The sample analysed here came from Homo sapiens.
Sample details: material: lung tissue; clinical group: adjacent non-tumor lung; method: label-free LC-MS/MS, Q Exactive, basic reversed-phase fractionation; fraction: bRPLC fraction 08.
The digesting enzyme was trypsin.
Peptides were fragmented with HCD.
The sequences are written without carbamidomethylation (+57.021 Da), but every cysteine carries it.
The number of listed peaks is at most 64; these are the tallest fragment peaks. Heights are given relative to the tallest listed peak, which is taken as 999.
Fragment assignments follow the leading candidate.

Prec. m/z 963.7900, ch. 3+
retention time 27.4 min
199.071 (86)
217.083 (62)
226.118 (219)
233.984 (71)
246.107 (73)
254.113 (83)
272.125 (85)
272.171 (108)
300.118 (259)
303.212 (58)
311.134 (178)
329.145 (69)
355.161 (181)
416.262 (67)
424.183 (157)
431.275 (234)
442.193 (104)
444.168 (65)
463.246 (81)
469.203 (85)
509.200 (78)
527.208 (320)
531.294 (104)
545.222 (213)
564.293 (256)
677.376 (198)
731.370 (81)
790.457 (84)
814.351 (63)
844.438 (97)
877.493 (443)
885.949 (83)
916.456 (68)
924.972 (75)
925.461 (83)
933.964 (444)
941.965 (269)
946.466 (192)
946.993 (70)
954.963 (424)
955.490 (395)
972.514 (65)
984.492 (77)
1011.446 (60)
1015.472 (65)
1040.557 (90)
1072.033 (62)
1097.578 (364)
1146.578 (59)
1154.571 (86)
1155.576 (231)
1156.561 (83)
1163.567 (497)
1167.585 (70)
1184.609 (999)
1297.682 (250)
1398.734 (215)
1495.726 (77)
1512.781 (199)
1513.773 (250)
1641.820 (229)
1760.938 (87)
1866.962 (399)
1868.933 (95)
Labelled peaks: y10 (1184.609), y21²⁺ (1163.567), y16²⁺ (933.964), y7 (877.493), y16 (1866.962), y9 (1097.578), b3-H2O (300.118), y4 (564.293), y11 (1297.682), y13 isotope (1513.773), y14 (1641.820), internal-PQ (226.118), y12 (1398.734), b6-H2O (545.222), y13 (1512.781), y5 (677.376), internal-PQE (355.161), y8 (1040.557), y21-H2O²⁺ (1154.571), internal-SE-H2O (199.071), internal-PQEN (469.203), internal-PSS (272.125), y6 (790.457), internal-PSS-H2O (254.113), y16-NH3²⁺ (925.461), y3 (463.246), y17²⁺ (984.492), y16-H2O²⁺ (924.972), internal-SGT (246.107), y10-NH3 (1167.585), b5-H2O (444.168), internal-SE (217.083), y2 (303.212)
Proposed peptide: TSESGTPSSSTPQENTISGYSLLTCKR with an M+1 precursor
Confidence: 90%
Modified residues: only the fixed ones
Theoretical neutral mass: 2887.3505 Da
Cleavages seen: 16 of 26
Taxon: Homo sapiens
Measured neutral mass: 2888.348 Da (M+1 peak)